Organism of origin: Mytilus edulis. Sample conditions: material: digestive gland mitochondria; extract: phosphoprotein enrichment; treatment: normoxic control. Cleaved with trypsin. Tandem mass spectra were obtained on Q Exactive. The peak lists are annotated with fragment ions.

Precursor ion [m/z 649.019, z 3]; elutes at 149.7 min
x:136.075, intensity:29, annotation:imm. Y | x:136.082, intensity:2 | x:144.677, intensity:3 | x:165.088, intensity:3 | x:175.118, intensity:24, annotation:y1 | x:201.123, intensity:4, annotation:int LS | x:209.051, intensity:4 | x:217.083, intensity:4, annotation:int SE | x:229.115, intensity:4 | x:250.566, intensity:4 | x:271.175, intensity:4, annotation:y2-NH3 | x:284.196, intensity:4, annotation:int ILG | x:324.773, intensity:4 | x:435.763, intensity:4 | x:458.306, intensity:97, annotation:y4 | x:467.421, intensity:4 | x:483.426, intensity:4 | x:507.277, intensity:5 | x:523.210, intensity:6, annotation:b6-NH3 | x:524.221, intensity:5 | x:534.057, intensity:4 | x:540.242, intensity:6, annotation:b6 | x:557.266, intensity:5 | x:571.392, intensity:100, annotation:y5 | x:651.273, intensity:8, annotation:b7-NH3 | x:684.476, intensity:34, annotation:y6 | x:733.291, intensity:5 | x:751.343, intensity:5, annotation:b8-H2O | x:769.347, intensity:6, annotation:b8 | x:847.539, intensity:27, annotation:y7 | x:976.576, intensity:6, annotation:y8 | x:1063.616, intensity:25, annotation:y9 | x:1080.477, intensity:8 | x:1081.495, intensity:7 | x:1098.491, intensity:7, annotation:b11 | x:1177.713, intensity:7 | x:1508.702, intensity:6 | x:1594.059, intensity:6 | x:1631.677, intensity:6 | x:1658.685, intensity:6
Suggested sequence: GPDGNVQTLSEYILGIIR
Match probability: 99%
Modified residues: none | Molecular formula: C86H141N23O28 | Monoisotopic mass: 1944.0316 Da | Bonds covered: 9 of 17 | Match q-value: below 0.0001 | Protein: Uncharacterized protein (MEDL_64116, A0A8S3V7I6) | Organism: Mytilus edulis | Precursor neutral mass: 1944.035 Da | Order not shown by the fragments: G1-V6, Q7-T8, G15-I17